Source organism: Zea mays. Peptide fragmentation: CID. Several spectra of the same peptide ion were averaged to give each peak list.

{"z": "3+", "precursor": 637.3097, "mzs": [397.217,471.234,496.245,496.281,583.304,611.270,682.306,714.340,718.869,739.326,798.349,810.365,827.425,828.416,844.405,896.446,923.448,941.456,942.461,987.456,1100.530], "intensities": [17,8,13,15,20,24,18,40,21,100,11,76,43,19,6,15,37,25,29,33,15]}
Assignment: KDEPLMLC[+57.0215]IAGADSSFR 99%
Modifications: carbamidomethylation on C8; Formula: C81H132N22O27S2; Calculated mass: 1908.9074 Da; Intensity explained: 75%; Stretches of unproven order: K1-L5, S14-R17
Fragment assignments: y4 (496.245); b5 (583.304); y5 (611.270); y6 (682.306); b6 (714.340); y7 (739.326); y8 (810.365); b7 (827.425); b7 isotope (828.416); y9 (923.448); b8 (987.456); b9 (1100.530)